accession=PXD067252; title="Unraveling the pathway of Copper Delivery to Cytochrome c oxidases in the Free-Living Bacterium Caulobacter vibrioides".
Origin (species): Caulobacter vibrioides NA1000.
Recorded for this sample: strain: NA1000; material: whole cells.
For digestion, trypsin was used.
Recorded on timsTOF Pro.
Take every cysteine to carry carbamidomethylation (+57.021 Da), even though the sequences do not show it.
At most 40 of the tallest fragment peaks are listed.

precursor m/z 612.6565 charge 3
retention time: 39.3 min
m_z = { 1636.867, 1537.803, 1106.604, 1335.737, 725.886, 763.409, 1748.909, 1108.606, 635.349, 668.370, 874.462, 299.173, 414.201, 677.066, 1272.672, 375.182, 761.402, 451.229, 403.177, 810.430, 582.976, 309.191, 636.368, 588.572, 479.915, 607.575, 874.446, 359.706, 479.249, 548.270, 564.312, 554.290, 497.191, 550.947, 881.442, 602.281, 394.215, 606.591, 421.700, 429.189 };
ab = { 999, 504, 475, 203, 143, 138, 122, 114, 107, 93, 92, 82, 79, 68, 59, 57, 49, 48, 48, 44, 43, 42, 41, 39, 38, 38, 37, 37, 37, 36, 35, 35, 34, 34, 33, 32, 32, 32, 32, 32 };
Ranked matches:
- AQVSDTKPFVQALFER (99%)
Modified residues: none
Mass error: -5.5 ppm
Share of listed intensity explained: 72%
Bonds covered: 10 of 15
Measured neutral mass: 1834.948 Da
Order not shown by the fragments: A1-Q2, P8-V10, F14-R16
Peak identities:
* 451.229 = y3 +FER
* 564.312 = y4 +L
* 635.349 = y5 +A
* 763.409 = y6 +Q
* 1106.604 = y9 +PFV
* 1335.737 = y11 +TK
* 668.370 = y11++
* 725.886 = y12++ +D
* 1537.803 = y13 +S
* 1636.867 = y14 +V
* 299.173 = b3 +AQV
* 602.281 = b6 +SDT
* 1272.672 = b12
* 810.430 = y14-NH3++
* 874.462 = y15-NH3++